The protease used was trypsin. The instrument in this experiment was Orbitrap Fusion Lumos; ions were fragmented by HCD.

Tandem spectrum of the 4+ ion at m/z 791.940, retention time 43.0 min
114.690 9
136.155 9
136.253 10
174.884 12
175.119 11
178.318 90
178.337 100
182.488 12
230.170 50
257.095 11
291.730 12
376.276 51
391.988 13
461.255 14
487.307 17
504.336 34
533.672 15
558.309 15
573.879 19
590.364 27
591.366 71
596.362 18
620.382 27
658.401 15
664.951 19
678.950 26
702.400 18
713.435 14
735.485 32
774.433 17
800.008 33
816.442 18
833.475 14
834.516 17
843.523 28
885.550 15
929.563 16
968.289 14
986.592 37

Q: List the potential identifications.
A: (+229.16)-DK(+229.16)K(+229.16)SPLIESTANMDNNQSQK(+229.16) (confidence 0.99)

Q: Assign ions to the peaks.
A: 230.17 tag ion | 376.28 y1 | 487.31 y2-NH3 | 504.34 y2 | 533.67 b8³⁺ | 573.88 b4²⁺ | 591.37 y3 | 596.36 b10³⁺ | 678.95 b6²⁺ | 702.40 y4-NH3 | 735.49 b7²⁺ | 800.01 b8²⁺ | 816.44 y5-NH3 | 833.48 y5 | 834.52 b9-H2O²⁺ | 843.52 b9²⁺ | 885.55 b10-NH3²⁺ | 929.56 b11²⁺ | 986.59 b12²⁺

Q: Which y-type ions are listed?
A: y1, y2, y3 and y5.